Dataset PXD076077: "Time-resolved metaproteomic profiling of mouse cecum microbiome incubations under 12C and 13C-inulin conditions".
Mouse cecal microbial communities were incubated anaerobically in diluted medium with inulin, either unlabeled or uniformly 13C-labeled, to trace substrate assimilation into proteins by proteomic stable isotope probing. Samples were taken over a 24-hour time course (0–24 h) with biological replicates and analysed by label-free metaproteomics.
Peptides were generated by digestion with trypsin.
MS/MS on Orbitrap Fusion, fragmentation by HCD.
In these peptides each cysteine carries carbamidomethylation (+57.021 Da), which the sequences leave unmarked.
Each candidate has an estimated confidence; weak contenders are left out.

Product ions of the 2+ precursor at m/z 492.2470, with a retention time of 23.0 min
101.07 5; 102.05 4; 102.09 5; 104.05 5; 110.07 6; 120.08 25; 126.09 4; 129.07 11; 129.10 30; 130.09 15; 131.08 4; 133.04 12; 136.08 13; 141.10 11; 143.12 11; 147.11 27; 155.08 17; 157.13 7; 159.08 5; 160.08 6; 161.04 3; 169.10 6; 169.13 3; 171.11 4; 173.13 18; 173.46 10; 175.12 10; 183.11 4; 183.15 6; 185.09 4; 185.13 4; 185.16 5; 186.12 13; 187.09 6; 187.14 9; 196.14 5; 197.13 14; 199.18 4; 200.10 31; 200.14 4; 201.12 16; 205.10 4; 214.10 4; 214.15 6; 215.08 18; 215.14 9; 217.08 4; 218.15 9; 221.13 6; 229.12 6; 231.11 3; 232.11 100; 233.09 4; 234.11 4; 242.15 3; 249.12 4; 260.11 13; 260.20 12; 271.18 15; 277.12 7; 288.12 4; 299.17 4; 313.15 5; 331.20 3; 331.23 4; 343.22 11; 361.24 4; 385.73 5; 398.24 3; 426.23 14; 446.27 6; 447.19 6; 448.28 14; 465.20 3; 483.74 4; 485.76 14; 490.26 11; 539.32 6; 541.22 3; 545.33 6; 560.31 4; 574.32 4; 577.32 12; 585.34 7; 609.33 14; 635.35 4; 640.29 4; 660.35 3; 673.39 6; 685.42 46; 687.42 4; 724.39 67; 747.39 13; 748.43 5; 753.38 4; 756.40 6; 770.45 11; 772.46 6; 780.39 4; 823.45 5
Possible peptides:
- CVFESTIK: firm, 99%
Calculated mass: 982.4794 Da
Bonds covered: 7 of 7
Measured neutral mass: 982.479 Da
Stretches of unproven order: none
Peaks accounted for:
a2	232.11
y6	724.39
y1-H2O	129.10
y1	147.11
imm. F	120.08
y1-NH3	130.09
y4	448.28
b2	260.11
y2	260.20
a1	133.04
y5	577.32
y7	823.45
y3	361.24
imm. E	102.05
int(FEST)	465.20